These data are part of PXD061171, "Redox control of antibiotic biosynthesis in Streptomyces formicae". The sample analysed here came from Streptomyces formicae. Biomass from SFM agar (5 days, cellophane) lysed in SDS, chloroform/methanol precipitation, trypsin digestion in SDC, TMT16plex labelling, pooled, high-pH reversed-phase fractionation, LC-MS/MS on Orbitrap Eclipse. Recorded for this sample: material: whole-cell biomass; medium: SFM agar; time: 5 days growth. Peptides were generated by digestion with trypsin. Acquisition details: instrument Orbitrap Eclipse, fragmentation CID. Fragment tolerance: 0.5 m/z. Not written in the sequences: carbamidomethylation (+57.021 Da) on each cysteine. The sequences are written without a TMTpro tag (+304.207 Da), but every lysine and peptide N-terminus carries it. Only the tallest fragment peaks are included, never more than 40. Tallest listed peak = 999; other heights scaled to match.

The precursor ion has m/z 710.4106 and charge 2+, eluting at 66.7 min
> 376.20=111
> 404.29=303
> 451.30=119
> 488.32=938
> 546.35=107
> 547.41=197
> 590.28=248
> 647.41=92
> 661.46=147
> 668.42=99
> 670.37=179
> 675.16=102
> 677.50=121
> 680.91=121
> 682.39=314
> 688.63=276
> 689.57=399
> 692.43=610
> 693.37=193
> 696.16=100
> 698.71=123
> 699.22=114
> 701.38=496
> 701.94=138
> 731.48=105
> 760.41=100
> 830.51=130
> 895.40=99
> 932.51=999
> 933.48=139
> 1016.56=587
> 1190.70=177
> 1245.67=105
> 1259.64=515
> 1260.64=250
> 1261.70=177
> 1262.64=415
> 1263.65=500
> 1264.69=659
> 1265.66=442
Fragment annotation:
488.32 → y4
731.48 → y7
830.51 → y8
1016.56 → y10
404.29 → b1
590.28 → b3
689.57 → b4
760.41 → b5
932.51 → b7
1245.67 → b10
376.20 → a1
661.46 → a4
701.38 → precursor-18^2
933.48 → b7 iso1
Top hit: VGEVAGDLTVR
Probability correct: 99%
Modifications: only the fixed ones; Molecular formula: C55[13C]7H107N15[15N]2O20; Monoisotopic mass: 1418.8054 Da; Precursor error: +0.9 ppm; Backbone bonds with an ion: 6 of 10; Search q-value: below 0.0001; From protein: DUF4097 domain-containing protein (KY5_5708, A0A291QGT9); Protein positions: 173-183; Organism: Streptomyces formicae; Precursor neutral mass: 1418.807 Da; Order not shown by the fragments: G2-E3, G6-D7, L8-V10